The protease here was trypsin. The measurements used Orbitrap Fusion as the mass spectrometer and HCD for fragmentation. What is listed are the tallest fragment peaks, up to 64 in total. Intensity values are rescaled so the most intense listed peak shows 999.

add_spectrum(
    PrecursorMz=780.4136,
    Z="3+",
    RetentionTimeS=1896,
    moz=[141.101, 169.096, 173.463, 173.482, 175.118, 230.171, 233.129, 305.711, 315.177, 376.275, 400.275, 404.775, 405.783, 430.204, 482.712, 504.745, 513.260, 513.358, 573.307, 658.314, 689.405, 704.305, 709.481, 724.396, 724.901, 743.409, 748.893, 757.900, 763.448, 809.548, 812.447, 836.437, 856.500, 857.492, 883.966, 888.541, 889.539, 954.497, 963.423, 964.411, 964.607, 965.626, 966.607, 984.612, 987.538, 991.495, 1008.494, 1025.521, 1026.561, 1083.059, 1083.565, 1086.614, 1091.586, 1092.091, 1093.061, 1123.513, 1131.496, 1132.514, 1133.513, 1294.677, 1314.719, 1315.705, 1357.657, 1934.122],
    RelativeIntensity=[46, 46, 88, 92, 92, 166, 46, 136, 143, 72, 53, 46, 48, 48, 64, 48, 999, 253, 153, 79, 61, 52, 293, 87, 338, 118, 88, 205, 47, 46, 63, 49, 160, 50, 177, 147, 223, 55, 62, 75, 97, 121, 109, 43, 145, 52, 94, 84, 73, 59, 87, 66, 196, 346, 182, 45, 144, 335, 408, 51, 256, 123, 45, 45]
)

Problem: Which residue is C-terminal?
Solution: Arginine, R.

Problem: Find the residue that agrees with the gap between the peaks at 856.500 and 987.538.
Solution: The distance between the peaks is 131.038, which fits the residue mass of methionine (M), 131.040.

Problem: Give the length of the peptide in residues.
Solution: 18 residues in total.

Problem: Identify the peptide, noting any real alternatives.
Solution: [TMT6plex]-EVDGLLMVIDPNRPEQER
Certainty: 99%

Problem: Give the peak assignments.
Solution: 175.118 y1+ | 230.171 intact tag | 504.745 y8-NH3++ | 513.260 y8++ | 573.307 b3+ | 658.314 y5+ | 743.409 b5+ | 856.500 b6+ | 883.966 y15++ | 954.497 b15++ | 987.538 b7+ | 1008.494 y8-NH3+ | 1025.521 y8+ | 1083.059 b17++ | 1083.565 b17++ iso1 | 1086.614 b8+ | 1123.513 y9-NH3+ | 1314.719 b10+

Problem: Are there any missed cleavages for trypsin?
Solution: No missed sites.

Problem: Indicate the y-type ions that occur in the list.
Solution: y1, y5, y8 and y15.

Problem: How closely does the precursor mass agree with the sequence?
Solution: The expected m/z is 780.4124, making the error +1.5 ppm.

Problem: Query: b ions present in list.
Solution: b3, b5, b6, b7, b8, b10, b15 and b17.